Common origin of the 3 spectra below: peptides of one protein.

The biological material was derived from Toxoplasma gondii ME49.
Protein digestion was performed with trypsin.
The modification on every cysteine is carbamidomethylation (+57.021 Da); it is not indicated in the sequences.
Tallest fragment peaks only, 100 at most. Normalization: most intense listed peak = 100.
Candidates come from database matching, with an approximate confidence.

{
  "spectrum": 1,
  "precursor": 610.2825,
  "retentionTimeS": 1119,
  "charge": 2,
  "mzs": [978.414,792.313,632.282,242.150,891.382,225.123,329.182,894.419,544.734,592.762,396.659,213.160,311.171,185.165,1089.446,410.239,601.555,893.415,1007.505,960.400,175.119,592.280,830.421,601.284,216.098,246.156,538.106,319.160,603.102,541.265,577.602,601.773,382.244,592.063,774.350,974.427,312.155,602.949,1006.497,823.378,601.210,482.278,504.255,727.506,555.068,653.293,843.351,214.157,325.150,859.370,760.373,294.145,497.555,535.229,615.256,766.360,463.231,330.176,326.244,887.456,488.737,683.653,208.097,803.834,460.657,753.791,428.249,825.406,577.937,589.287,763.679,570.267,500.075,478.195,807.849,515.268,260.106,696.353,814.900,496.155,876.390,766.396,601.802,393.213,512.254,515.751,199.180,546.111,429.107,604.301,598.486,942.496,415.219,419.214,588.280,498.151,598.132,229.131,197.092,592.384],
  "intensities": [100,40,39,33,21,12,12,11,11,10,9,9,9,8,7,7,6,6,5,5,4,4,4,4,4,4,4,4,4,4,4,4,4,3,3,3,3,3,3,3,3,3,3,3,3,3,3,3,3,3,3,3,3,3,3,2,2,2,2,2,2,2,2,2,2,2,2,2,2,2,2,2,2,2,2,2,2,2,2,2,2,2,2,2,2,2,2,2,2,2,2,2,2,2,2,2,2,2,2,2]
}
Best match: LQSVCPCEAR - firm
Labelled peaks: 175.119 y1, 246.156 y2, 535.229 y4, 632.282 y5, 792.313 y6, 396.659 y6++, 891.382 y7, 978.414 y8, 242.150 b2, 329.182 b3, 428.249 b4, 588.280 b5, 229.131 y2-NH3, 615.256 y5-NH3, 960.400 y8-H2O, 1089.446 y9-NH3, 544.734 y9-H2O++, 225.123 b2-NH3, 311.171 b3-H2O, 312.155 b3-NH3, 410.239 b4-H2O, 570.267 b5-H2O, 214.157 a2, 601.773 parent-NH3++, 216.098 QS internal, 260.106 VC internal

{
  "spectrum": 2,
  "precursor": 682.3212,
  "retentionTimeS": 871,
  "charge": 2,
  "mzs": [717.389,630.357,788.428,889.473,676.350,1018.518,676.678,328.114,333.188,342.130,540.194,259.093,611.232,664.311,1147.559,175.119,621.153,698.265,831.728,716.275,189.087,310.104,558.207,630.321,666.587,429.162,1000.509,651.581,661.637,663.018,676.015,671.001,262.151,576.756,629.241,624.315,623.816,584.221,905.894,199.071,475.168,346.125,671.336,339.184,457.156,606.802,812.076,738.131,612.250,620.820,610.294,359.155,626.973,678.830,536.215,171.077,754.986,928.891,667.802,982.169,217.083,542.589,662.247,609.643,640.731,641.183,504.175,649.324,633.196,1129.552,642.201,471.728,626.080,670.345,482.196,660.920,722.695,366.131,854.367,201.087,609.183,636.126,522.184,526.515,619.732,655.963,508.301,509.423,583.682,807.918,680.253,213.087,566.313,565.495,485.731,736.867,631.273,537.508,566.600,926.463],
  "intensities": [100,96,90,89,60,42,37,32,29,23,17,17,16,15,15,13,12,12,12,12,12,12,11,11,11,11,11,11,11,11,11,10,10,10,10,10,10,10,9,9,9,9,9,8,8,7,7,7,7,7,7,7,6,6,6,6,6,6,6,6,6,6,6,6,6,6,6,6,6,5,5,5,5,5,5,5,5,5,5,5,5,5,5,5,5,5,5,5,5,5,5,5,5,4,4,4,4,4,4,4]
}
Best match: ESEETASPTVASR - firm
Labelled peaks: 175.119 y1, 262.151 y2, 333.188 y3, 630.357 y6, 717.389 y7, 788.428 y8, 889.473 y9, 1018.518 y10, 1147.559 y11, 217.083 b2, 346.125 b3, 475.168 b4, 1000.509 y10-H2O, 1129.552 y11-H2O, 199.071 b2-H2O, 328.114 b3-H2O, 457.156 b4-H2O, 558.207 b5-H2O, 629.241 b6-H2O, 716.275 b7-H2O, 189.087 a2, 259.093 EE internal

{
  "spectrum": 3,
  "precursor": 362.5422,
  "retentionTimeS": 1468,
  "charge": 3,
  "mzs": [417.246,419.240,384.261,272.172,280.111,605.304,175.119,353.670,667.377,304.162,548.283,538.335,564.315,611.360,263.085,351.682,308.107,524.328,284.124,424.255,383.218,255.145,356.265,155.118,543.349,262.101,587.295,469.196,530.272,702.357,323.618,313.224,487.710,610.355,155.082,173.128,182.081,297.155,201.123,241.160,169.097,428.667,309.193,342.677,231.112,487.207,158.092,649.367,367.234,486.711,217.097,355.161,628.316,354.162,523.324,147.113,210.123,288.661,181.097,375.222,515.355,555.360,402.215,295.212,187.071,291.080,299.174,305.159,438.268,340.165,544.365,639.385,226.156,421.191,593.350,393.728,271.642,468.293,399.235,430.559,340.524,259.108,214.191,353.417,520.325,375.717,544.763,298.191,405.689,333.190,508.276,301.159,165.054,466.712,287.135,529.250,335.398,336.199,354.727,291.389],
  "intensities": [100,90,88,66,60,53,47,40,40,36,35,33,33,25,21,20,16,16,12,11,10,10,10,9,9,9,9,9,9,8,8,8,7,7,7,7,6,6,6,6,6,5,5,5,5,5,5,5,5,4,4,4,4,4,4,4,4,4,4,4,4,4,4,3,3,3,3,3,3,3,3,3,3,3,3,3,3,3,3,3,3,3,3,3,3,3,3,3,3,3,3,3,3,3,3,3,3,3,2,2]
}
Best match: KLAAPGEFPR - firm
Labelled peaks: 175.119 y1, 272.172 y2, 419.240 y3, 210.123 y3++, 548.283 y4, 605.304 y5, 702.357 y6, 351.682 y6++, 313.224 b3, 384.261 b4, 241.160 b5++, 538.335 b6, 667.377 b7, 158.092 y1-NH3, 255.145 y2-NH3, 402.215 y3-NH3, 530.272 y4-H2O, 587.295 y5-H2O, 342.677 y6-H2O++, 295.212 b3-H2O, 367.234 b4-NH3, 520.325 b6-H2O, 649.367 b7-H2O, 214.191 a2, 356.265 a4, 639.385 a7, 155.082 PG internal, 169.097 AP internal, 187.071 GE internal, 284.124 PGE internal, 297.155 AAPG internal, 355.161 APGE internal

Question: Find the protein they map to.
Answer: RNA recognition motif-containing protein (TGME49_292200, S8GI49).